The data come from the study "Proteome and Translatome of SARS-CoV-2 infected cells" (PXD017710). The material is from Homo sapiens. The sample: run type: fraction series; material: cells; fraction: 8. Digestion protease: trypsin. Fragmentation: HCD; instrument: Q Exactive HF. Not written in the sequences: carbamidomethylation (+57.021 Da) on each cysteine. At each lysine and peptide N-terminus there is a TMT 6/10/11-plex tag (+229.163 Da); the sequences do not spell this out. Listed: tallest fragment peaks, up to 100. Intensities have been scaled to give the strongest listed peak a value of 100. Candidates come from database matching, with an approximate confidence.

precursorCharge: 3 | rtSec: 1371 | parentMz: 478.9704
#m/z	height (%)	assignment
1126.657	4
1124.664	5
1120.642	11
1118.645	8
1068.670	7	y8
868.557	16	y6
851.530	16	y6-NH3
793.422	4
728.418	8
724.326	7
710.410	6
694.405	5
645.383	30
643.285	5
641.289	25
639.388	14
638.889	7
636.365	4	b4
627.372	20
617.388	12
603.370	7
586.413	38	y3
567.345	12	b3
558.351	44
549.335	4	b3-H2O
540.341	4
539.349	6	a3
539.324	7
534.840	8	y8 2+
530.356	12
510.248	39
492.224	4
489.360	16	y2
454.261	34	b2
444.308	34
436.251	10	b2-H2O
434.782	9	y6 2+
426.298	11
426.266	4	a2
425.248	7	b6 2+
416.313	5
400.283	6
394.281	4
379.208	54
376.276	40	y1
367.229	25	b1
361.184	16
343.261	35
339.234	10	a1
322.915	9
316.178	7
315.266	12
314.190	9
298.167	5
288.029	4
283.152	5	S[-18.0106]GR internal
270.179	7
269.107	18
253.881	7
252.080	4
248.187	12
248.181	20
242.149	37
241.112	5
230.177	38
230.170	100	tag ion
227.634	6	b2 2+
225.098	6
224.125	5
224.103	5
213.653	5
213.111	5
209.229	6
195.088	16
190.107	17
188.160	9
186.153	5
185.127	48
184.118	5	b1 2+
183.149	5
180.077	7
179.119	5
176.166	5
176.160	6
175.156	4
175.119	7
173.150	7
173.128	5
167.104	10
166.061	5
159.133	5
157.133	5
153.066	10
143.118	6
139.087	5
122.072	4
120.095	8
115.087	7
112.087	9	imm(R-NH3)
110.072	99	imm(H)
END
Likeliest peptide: HSLS[-18.0106]GRPLK, probability 85% or anything else, probability 15%
Error: +1.5 ppm | Intensity explained: 35% | Backbone bonds with an ion: 7 of 8 | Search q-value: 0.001 | Protein match: Heterogeneous nuclear ribonucleoprotein M (HNRNPM, P52272) | Organism: Homo sapiens | Neutral mass: 1433.889 Da | Order not fixed by the main ion series: G5-R6